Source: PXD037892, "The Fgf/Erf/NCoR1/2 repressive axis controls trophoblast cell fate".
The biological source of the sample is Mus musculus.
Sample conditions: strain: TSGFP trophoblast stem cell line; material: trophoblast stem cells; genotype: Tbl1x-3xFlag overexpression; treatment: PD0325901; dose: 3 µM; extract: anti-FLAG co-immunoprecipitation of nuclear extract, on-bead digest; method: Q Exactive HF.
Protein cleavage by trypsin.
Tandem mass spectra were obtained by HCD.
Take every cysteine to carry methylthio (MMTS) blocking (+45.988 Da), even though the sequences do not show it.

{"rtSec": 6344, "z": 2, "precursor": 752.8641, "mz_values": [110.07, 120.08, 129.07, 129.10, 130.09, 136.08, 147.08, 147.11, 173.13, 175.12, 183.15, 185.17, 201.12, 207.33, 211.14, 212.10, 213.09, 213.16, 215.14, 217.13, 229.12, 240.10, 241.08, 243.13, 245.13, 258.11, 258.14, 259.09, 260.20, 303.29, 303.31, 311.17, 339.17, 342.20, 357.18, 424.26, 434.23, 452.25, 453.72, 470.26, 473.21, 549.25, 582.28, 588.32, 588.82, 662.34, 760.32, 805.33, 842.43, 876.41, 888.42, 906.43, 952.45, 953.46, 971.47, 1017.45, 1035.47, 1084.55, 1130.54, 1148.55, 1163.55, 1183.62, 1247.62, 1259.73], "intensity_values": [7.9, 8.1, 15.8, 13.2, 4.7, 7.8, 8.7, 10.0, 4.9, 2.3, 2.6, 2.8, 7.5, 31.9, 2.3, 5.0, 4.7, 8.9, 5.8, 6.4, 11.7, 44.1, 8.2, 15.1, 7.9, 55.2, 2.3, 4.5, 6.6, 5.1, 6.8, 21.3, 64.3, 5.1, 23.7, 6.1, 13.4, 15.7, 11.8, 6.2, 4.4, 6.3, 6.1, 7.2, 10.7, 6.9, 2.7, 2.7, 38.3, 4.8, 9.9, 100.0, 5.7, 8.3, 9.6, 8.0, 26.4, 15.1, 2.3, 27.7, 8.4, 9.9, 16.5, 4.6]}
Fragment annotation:
* 147.11 = y1 +K
* 434.23 = y4 +GTE
* 549.25 = y5 +N(deam)
* 662.34 = y6 +L
* 906.43 = y8 +PM(ox)
* 453.72 = y8^2
* 1035.47 = y9 +E
* 1148.55 = y10 +L
* 1247.62 = y11 +V
* 258.11 = b2 +EQ
* 357.18 = b3 +V
* 470.26 = b4 +L
* 129.10 = y1-H2O
* 130.09 = y1-NH3
* 258.14 = y2-H2O
* 842.43 = y8-CH4SO
* 888.42 = y8-H2O
* 971.47 = y9-CH4SO
* 1017.45 = y9-H2O
* 1084.55 = y10-CH4SO
* 1130.54 = y10-H2O
* 1183.62 = y11-CH4SO
* 240.10 = b2-H2O
* 241.08 = b2-NH3
* 339.17 = b3-H2O
* 452.25 = b4-H2O
* 185.17 = int(VL-CO)
* 201.12 = int(LN(deam)-CO)
* 213.16 = int(VL)
* 215.14 = int(LE-CO)
* 229.12 = int(LN(deam))
* 243.13 = int(LE)
* 342.20 = int(VLE)
* 473.21 = int(PM(ox)LN(deam))
Shortlist: {"EQVLEPM(ox)LN(deam)GTEK": "strong"}
Modifications: oxidation on M7 and deamidation on N9
Molecular formula: C63H105N15O25S
Calculated mass: 1503.7127 Da
Bond coverage: 8 of 12
From protein: DNA topoisomerase 2-alpha (Top2a, Q01320)
Protein positions: 936-948
Protein's organism: Mus musculus